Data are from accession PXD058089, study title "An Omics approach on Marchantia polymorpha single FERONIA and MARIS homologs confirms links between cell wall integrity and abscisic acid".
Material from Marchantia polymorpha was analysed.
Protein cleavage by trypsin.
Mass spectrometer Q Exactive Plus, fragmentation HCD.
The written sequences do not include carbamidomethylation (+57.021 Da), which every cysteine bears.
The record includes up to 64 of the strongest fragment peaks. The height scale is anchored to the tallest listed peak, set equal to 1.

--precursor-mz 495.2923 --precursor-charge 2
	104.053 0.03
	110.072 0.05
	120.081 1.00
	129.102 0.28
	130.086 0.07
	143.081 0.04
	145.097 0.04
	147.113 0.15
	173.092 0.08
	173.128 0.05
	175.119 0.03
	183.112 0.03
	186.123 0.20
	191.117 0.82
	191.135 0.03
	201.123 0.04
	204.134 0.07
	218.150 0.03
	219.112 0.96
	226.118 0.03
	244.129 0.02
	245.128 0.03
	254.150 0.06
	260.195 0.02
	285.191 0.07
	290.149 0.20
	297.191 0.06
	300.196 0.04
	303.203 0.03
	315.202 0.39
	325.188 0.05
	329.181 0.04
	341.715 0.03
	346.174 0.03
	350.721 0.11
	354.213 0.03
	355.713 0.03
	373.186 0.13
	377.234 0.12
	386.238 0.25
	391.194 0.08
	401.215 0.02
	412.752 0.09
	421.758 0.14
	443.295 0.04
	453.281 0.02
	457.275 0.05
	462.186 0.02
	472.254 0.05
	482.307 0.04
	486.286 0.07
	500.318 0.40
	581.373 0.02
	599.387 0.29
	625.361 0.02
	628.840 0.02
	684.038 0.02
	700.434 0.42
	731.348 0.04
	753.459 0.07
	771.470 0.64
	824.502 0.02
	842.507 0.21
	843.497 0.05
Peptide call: FAATVGKPAK (0.99)
Modifications: none
Molecular formula: C46H76N12O12
Precursor mass error: -0.5 ppm
Matched intensity: 90%
Backbone bonds with an ion: 9 of 9
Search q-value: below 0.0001
Order not shown by the fragments: none
Fragment assignments:
	104.053 0.03 "none"
	110.072 0.05 "none"
	120.081 1.00 "immonium F"
	129.102 0.28 "y1-H2O"
	130.086 0.07 "y1-NH3"
	143.081 0.04 "internal-AA"
	145.097 0.04 "internal-AT-CO"
	147.113 0.15 "y1"
	173.092 0.08 "internal-AT"
	173.128 0.05 "none"
	175.119 0.03 "none"
	183.112 0.03 "none"
	186.123 0.20 "internal-GK"
	191.117 0.82 "a2"
	191.135 0.03 "none"
	201.123 0.04 "y2-NH3"
	204.134 0.07 "none"
	218.150 0.03 "y2"
	219.112 0.96 "b2"
	226.118 0.03 "internal-AAT-H2O"
	244.129 0.02 "internal-AAT"
	245.128 0.03 "none"
	254.150 0.06 "none"
	260.195 0.02 "none"
	285.191 0.07 "internal-VGK"
	290.149 0.20 "b3"
	297.191 0.06 "y3-H2O"
	300.196 0.04 "y6++"
	303.203 0.03 "none"
	315.202 0.39 "y3"
	325.188 0.05 "none"
	329.181 0.04 "internal-ATVG"
	341.715 0.03 "y7-H2O++"
	346.174 0.03 "none"
	350.721 0.11 "y7++"
	354.213 0.03 "internal-GKPA"
	355.713 0.03 "none"
	373.186 0.13 "b4-H2O"
	377.234 0.12 "y8-H2O++"
	386.238 0.25 "y8++"
	391.194 0.08 "b4"
	401.215 0.02 "none"
	412.752 0.09 "y9-H2O++"
	421.758 0.14 "y9++"
	443.295 0.04 "y4"
	453.281 0.02 "none"
	457.275 0.05 "none"
	462.186 0.02 "none"
	472.254 0.05 "b5-H2O"
	482.307 0.04 "none"
	486.286 0.07 "precursor-H2O++"
	500.318 0.40 "y5"
	581.373 0.02 "none"
	599.387 0.29 "y6"
	625.361 0.02 "none"
	628.840 0.02 "none"
	684.038 0.02 "none"
	700.434 0.42 "y7"
	731.348 0.04 "none"
	753.459 0.07 "y8-H2O"
	771.470 0.64 "y8"
	824.502 0.02 "y9-H2O"
	842.507 0.21 "y9"
	843.497 0.05 "none"